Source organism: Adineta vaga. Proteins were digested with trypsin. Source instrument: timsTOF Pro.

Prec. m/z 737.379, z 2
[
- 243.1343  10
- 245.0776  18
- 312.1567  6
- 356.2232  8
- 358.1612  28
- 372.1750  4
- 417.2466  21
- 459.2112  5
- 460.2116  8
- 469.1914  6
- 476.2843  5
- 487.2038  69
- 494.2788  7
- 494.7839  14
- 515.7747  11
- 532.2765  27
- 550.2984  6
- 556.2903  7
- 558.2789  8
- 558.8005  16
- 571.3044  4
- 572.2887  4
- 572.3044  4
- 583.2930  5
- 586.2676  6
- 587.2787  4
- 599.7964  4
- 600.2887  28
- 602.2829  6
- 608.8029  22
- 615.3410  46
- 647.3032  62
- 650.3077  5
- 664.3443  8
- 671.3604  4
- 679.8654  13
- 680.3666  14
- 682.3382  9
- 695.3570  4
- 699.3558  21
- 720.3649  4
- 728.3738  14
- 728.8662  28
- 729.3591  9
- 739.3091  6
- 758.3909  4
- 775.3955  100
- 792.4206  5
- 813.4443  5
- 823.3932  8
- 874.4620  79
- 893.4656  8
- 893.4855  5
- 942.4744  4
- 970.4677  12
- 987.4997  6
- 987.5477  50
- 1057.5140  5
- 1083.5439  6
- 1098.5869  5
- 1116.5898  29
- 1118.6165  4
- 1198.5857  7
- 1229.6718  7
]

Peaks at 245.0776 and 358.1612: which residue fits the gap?
With a residue mass of 113.0841, leucine or isoleucine (L/I) matches the gap of 113.0836.

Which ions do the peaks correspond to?
243.1343 → int EL
245.0776 → b(2)
358.1612 → b(3)
372.1750 → int ELE
417.2466 → y(3)
459.2112 → a(4)
469.1914 → b(4)-H2O
487.2038 → b(4)
494.2788 → y(8)^2+
532.2765 → y(4)
558.8005 → y(9)^2+
600.2887 → b(5)
615.3410 → y(10)^2+
647.3032 → y(5)
671.3604 → a(6)
679.8654 → y(11)^2+
680.3666 → y(11)^2+ isotope
699.3558 → b(6)
728.3738 → parent-H2O^2+
728.8662 → parent-NH3^2+
775.3955 → y(6)
874.4620 → y(7)
942.4744 → b(8)
987.5477 → y(8)
1057.5140 → b(9)
1098.5869 → y(9)-H2O
1116.5898 → y(9)
1229.6718 → y(10)

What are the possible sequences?
- DELELVKDDLER | 99%